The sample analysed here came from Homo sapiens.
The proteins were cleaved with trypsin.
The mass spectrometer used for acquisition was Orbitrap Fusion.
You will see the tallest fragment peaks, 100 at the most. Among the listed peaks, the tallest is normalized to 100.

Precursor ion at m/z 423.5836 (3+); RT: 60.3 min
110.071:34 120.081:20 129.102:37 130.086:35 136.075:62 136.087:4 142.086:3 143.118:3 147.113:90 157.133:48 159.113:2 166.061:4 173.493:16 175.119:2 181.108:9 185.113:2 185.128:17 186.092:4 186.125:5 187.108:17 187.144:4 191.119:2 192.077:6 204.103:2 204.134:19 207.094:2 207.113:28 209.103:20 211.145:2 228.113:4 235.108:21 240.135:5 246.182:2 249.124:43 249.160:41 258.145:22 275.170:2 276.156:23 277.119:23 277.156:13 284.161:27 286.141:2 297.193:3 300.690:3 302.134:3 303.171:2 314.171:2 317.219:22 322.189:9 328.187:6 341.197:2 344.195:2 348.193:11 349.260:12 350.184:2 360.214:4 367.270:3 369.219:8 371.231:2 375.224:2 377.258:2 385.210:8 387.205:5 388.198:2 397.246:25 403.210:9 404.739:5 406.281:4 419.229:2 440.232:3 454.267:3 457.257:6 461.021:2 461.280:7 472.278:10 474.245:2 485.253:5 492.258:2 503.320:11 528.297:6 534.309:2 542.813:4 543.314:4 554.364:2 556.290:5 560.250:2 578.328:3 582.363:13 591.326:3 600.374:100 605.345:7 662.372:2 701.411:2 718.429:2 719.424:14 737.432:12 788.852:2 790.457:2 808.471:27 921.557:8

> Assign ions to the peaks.
147.113 y1
275.170 y2
419.229 y4
348.193 y6(2+)
808.471 y7
404.739 y7(2+)
578.328 y10(2+)
461.280 b4
737.432 b6
369.219 b6(2+)
454.267 b8(2+)
129.102 y1-H2O
130.086 y1-NH3
258.145 y2-NH3
344.195 y3-H2O
790.457 y7-H2O
719.424 b6-H2O
360.214 b6-H2O(2+)
110.071 imm. H
136.075 imm. Y

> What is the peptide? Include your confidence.
#1 ILPHLYLGSQK (prob. 0.99)

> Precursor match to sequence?
The deviation from the calculated m/z of 423.5836 is +0.1 ppm.

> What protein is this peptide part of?
Dual specificity protein phosphatase 8 (DUSP8, Q13202), residues 164 to 174.

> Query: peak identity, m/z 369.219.
The ion at m/z 369.219 is b6(2+), corresponding to the first 6 residues (ILPHLY), charge 2+.